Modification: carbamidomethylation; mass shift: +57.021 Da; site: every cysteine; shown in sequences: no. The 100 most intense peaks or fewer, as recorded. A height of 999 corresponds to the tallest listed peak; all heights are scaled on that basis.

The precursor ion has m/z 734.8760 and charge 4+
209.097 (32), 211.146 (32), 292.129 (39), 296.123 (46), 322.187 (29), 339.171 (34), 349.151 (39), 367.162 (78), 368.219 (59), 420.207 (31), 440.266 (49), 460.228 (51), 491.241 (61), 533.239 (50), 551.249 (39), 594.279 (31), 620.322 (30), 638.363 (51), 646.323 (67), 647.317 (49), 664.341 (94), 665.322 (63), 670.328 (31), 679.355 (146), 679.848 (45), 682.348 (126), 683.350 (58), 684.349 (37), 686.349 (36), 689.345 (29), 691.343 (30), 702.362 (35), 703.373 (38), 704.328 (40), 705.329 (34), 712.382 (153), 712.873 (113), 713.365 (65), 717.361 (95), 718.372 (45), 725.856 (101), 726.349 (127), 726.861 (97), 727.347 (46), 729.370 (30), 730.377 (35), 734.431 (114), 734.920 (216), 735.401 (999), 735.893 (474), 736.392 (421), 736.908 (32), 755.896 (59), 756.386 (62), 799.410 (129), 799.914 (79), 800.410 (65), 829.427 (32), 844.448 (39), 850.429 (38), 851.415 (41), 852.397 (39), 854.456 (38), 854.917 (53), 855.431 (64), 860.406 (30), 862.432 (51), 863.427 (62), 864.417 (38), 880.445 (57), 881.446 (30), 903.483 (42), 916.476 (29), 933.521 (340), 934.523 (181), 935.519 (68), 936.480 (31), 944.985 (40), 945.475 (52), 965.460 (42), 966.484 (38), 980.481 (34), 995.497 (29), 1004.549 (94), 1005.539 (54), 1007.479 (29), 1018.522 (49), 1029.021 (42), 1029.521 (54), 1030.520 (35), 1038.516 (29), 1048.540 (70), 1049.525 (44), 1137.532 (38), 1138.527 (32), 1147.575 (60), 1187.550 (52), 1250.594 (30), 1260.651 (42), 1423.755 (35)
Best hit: EPSAPSIPTPAYQSSPAGGHAPTPPTPAPR
Est. probability: 0.99
Mass error: +9.7 ppm | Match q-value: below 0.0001 | Organism: Homo sapiens | Neutral mass: 2935.475 Da | Order taken from the database: P2-I7, P8-T9, Y12-Q13, P16-H20, P22-T23, P25-T26, P27-R30
Peak assignments: y4 (440.266), y6 (638.363), y7^2+ (368.219), y9 (933.521), y10 (1004.549), y15 (1423.755), y15^2+ (712.382), y16^2+ (755.896), y17^2+ (799.410), y19^2+ (944.985), y20^2+ (980.481), y21^2+ (1029.021), y21^3+ (686.349), y29^3+ (936.480), b7 (682.348), b9 (880.445), b11 (1048.540), y15-H2O^2+ (703.373), y18-NH3^2+ (854.917), b2-H2O (209.097), b3-H2O (296.123), b4-H2O (367.162), b6-H2O (551.249), b7-H2O (664.341), b9-H2O (862.432), prec-H2O^4+ (730.377), int. PAGGHA (491.241), b7 iso1 (683.350), b7 iso2 (684.349), y17^2+ iso1 (799.914), y17^2+ iso2 (800.410), b9 iso1 (881.446), y9 iso1 (934.523), y9 iso2 (935.519), y21^2+ iso1 (1029.521)

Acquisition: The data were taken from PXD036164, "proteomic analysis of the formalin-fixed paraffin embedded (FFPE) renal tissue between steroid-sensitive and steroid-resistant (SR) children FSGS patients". Species sampled: Homo sapiens. FFPE sections deparaffinized (xylene, ethanol series), lysed/reduced/alkylated at 99°C, trypsin digested, C18 desalted; EASY-nLC 1200 C18 75 min gradient on Q Exactive HF-X, DDA, HCD. Digestion enzyme: trypsin. Frag. method: HCD.